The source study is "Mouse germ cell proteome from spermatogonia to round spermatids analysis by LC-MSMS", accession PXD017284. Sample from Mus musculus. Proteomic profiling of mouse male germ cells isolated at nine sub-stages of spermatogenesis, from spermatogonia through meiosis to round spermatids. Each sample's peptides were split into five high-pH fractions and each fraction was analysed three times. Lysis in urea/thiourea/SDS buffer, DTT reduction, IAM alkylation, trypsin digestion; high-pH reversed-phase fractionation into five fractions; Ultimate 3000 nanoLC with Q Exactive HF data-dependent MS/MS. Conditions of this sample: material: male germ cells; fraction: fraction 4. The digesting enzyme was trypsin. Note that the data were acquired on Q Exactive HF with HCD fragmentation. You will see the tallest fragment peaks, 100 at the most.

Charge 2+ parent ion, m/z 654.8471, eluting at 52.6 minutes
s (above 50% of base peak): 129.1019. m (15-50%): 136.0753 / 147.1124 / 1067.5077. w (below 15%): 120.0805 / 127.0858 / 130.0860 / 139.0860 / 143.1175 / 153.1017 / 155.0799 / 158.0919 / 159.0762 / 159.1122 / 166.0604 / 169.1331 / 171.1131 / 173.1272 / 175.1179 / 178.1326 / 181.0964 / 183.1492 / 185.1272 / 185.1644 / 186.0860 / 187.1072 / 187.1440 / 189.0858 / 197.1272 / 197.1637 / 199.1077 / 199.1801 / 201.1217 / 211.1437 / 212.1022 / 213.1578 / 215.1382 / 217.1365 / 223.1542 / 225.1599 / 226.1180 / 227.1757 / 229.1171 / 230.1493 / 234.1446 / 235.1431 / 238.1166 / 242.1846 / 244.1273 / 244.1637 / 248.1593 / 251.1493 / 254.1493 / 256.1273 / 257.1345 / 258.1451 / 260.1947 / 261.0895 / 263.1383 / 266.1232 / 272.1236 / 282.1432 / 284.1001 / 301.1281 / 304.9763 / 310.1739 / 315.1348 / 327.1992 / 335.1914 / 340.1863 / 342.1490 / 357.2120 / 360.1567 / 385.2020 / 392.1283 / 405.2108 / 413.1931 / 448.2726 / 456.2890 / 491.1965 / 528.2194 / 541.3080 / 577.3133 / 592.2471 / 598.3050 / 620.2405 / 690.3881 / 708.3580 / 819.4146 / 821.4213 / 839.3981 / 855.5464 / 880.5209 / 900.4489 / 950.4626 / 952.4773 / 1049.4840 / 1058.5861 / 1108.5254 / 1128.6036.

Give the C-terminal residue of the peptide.
Lysine (K).

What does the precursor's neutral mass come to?
The expression (m/z − 1.00728) × 2 evaluates to 1307.680 Da.

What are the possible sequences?
LKDIMMEISTK 99%

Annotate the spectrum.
[(147.1124, "y1"), (248.1593, "y2"), (335.1914, "y3"), (448.2726, "y4"), (577.3133, "y5"), (708.3580, "y6"), (839.3981, "y7"), (952.4773, "y8"), (1067.5077, "y9"), (598.3050, "y10(2+)"), (242.1846, "b2"), (357.2120, "b3"), (129.1019, "y1-H2O"), (130.0860, "y1-NH3"), (230.1493, "y2-H2O"), (225.1599, "b2-NH3"), (340.1863, "b3-NH3"), (360.1567, "int(DIM)"), (392.1283, "int(MME)"), (491.1965, "int(DIMM)")]

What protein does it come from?
Sentrin-specific protease 7 (Senp7, Q8BUH8), residues 624 to 634.